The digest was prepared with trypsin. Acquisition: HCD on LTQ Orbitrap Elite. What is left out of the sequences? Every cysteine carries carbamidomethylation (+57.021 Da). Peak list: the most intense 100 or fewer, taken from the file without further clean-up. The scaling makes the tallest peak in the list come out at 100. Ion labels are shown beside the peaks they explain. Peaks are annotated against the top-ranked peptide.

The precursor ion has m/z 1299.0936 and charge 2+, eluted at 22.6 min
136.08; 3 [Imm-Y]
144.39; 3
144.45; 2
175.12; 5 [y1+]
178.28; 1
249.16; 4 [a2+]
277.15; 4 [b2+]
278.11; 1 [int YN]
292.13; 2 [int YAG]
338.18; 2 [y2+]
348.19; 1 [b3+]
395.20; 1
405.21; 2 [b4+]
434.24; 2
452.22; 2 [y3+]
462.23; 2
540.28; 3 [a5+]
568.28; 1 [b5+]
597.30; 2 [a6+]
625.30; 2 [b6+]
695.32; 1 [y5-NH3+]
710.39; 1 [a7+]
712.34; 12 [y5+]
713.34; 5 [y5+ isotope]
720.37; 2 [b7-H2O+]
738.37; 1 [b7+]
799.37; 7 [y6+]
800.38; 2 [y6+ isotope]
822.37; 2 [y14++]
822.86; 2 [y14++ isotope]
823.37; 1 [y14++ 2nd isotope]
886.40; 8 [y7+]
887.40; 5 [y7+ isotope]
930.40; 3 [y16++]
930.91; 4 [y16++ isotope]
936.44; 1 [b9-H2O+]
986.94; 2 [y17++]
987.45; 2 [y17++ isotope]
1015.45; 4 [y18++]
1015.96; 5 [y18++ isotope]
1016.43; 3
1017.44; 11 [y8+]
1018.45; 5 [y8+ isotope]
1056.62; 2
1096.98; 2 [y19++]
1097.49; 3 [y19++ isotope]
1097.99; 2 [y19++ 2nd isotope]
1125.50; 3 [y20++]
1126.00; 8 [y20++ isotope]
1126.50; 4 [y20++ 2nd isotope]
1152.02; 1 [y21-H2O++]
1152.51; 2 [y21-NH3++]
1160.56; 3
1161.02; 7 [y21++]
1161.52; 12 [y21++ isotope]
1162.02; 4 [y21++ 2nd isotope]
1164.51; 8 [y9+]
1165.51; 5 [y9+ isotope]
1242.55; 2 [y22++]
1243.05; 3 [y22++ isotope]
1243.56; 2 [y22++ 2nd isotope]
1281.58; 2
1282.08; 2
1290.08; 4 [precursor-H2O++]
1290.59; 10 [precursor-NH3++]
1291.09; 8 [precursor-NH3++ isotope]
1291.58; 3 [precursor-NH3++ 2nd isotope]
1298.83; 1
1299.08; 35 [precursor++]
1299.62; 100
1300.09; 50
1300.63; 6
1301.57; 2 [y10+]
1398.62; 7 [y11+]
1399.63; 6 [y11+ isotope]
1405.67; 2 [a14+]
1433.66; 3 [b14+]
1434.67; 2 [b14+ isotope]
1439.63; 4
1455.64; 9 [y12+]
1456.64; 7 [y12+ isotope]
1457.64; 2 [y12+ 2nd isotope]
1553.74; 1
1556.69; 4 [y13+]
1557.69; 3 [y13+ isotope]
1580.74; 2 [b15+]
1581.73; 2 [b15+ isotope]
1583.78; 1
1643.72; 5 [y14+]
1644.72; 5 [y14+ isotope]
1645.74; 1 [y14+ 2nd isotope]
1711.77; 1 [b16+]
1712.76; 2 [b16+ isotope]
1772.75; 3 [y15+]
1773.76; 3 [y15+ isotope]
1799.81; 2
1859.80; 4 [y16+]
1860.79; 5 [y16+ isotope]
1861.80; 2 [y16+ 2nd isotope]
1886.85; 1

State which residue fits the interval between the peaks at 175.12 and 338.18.
The peaks are 163.06 apart, matching tyrosine (Y) with residue mass 163.06.

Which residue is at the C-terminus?
Arginine (R)

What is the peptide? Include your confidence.
LYAGYGLSESTGPHFMSSPYNYR, near certain, 99%

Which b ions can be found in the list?
b2, b3, b4, b5, b6, b7, b14, b15 and b16.

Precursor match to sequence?
The calculated m/z is 1299.0919, so the error is +1.3 ppm.

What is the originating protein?
Long-chain-fatty-acid--CoA ligase ACSBG1 (Acsbg1, Q99PU5), residues 467 to 489.